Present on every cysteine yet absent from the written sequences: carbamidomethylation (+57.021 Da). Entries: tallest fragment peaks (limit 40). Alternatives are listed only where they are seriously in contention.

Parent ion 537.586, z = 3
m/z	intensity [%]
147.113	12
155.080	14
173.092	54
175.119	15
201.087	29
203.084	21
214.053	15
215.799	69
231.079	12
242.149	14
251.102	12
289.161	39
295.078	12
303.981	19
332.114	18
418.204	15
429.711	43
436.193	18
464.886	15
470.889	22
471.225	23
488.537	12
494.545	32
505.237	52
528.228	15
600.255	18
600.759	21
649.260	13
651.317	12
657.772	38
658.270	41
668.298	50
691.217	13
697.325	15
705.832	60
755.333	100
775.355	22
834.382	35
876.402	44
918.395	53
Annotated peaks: [(705.83, "y(13)++"), (173.09, "a(2)+"), (876.40, "y(8)+"), (201.09, "b(2)+"), (471.23, "y(13)+++ iso1"), (470.89, "y(13)+++"), (775.36, "y(7)+"), (436.19, "internal PSNH"), (697.33, "y(13)-NH3++"), (175.12, "y(1)+")]
Rank 1: AEPSNHVTGEDTTPR (90%)
Chemical formula: C65H103N21O27
Intensity explained: 27%
Order not shown by the fragments: A1-E2, P3-V7, G9-P14

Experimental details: Sample from Bos taurus. The digesting enzyme was trypsin. Acquisition: HCD on Q Exactive.